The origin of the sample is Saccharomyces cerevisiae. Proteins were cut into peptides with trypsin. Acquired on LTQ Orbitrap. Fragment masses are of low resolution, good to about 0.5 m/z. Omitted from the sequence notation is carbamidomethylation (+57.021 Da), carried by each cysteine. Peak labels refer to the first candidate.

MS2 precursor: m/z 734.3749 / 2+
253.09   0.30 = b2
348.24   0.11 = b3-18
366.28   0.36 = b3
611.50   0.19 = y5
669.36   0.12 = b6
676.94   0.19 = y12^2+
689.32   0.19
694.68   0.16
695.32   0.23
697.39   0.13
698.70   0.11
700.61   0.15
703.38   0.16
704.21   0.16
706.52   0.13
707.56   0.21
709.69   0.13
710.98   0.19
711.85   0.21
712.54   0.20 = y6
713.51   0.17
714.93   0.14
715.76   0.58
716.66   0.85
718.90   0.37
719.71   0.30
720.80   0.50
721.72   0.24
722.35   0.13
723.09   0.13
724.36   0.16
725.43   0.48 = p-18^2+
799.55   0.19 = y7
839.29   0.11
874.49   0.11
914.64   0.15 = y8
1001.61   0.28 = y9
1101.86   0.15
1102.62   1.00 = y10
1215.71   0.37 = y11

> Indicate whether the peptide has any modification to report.
Yes, list a heavy SILAC label on K13.

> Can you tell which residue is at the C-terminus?
K, that is, lysine.

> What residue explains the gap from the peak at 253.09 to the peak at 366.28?
Delta = 113.19; match: leucine or isoleucine (L/I) (residue mass 113.08).

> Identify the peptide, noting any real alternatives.
DHITSDSTPLTFK[Label:13C(6)]
Est. probability: 99%

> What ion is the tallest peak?
At m/z 1102.62 the ion is y10, which denotes the last 10 residues (TSDSTPLTFK), charge 1+.

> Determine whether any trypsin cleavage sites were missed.
Zero missed sites.

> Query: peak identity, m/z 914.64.
m/z 914.64 is labelled y8, which refers to the last 8 residues (DSTPLTFK), charge 1+.